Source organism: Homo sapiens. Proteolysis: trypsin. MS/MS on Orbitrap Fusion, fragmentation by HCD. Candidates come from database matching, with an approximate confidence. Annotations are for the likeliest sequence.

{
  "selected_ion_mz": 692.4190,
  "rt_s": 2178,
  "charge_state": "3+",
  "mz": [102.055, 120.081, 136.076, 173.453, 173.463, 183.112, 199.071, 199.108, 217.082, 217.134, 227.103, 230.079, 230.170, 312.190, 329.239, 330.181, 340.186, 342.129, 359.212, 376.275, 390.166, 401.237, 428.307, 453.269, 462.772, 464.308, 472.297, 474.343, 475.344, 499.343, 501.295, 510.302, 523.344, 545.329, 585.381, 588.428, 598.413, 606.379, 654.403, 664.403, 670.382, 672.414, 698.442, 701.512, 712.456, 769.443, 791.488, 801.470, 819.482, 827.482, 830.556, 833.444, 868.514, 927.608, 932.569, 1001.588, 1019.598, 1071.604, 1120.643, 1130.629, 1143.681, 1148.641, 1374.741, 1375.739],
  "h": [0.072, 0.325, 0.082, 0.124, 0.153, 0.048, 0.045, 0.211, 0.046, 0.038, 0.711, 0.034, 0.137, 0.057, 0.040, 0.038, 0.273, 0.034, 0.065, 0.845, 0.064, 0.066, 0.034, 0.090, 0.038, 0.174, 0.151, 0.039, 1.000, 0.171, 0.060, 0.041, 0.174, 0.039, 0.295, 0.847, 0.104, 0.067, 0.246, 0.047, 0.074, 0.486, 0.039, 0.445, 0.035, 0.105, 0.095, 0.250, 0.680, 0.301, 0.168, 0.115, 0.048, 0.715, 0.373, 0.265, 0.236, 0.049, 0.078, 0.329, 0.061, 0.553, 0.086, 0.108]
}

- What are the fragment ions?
  475.344 = y2 | 588.428 = y3 | 376.275 = y1 | 927.608 = y6 | 227.103 = internal EP | 819.482 = b5 | 1148.641 = b8 | 672.414 = b4 | 701.512 = y4 | 932.569 = b6 | 1130.629 = b8-H2O | 120.081 = imm. F | 585.381 = b3 | 340.186 = internal PEI | 1001.588 = b7-H2O | 801.470 = b5-H2O | 654.403 = b4-H2O | 1019.598 = b7 | 199.108 = internal EP-CO | 464.308 = y6^2+ | 830.556 = y5 | 472.297 = b2 | 230.170 = whole tag | 1375.739 = b10 M+1 | 791.488 = a5 | 453.269 = internal PEIL | 1374.741 = b10 | 1120.643 = a8 | 102.055 = imm. E | 359.212 = b1 | 1143.681 = y8 | 217.082 = internal SE | 199.071 = internal SE-H2O

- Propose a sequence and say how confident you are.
  (tmt)-ELISFLSEPEILVK(tmt) (prob. 0.99)